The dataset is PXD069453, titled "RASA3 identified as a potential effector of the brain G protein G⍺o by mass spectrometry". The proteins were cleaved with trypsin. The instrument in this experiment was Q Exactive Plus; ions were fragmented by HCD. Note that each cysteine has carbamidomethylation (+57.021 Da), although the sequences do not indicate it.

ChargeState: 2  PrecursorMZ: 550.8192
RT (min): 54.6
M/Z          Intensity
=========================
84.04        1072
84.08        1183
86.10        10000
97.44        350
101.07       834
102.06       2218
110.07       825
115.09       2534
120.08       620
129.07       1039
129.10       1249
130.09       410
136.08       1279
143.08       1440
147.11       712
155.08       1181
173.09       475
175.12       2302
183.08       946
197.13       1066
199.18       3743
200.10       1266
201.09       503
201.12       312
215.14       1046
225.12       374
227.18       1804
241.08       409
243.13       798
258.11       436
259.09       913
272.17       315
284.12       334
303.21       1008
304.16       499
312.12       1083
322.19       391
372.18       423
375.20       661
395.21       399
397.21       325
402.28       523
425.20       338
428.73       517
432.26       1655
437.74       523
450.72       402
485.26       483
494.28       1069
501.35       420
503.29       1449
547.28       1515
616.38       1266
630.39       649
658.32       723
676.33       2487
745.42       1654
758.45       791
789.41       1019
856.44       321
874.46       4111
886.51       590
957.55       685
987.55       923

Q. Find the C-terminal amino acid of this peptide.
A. Arginine, symbol R.

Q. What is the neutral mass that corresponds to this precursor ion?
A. The neutral mass is 1099.624 Da, from (m/z − 1.00728) × 2.

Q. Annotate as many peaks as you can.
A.
175.12: y1
304.16: y2
375.20: y3
503.29: y4
616.38: y5
745.42: y6
874.46: y7
437.74: y7++
987.55: y8
494.28: y8++
227.18: b2
485.26: b4
856.44: y7-H2O
428.73: y7-H2O++
199.18: a2
173.09: internal AE-CO
183.08: internal AE-H2O
201.09: internal AE
215.14: internal LE-CO
225.12: internal LE-H2O
241.08: internal EE-H2O
243.13: internal LE
259.09: internal EE
372.18: internal LEE
84.04: E-H2O immonium
84.08: K-NH3 immonium
86.10: L/I immonium
102.06: E immonium

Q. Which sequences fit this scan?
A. ILEEIKAER (firm, 99%)

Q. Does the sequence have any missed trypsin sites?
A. 1 missed, following K6.

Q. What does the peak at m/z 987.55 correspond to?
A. Assignment for m/z 987.55: y8, i.e. the last 8 residues (LEEIKAER), charge 1+.